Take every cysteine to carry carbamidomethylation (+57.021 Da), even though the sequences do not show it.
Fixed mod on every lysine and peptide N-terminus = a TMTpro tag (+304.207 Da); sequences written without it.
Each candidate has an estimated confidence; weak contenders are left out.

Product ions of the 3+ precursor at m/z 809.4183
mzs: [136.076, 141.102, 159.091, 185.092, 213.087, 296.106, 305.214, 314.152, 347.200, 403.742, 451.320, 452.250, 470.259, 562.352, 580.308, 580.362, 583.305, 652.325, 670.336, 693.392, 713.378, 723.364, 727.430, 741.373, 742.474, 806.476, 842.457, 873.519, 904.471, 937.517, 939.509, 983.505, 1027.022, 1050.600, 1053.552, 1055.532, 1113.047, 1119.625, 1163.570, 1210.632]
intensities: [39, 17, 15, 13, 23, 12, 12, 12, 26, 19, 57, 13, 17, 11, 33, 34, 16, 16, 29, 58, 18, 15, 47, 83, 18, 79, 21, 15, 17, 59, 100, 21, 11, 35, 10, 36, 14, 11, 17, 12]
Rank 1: M(ox)QLIMLCYNPDFEK [secure]
PTMs: oxidation on M1
Elemental formula: C96[13C]14H174N20[15N]4O30S3
Theoretical neutral mass: 2425.2341 Da
Precursor error: -0.4 ppm
Share of listed intensity explained: 64%
Bond coverage: 13 of 13
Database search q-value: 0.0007
Taxon: Mus musculus
Precursor neutral mass: 2425.233 Da
Marked peaks: 451.320 y1 | 580.362 y2 | 727.430 y3 | 842.457 y4 | 939.509 y5 | 470.259 y5^2 | 1053.552 y6 | 452.250 b1 | 580.308 b2 | 693.392 b3 | 806.476 b4 | 937.517 b5 | 1050.600 b6 | 1210.632 b7 | 562.352 y2-18 | 742.474 b4-64 | 873.519 b5-64 | 185.092 internal-PD-28 | 213.087 internal-PD | 136.076 Imm-Y | 305.214 whole tag

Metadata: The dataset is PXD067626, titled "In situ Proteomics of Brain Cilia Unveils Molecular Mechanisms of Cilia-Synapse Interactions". Biological source: Mus musculus. Sample conditions: extract: streptavidin-enriched biotinylated proteins; fraction: fraction 10. Digestion protease: trypsin. The peptide ions were fragmented by HCD.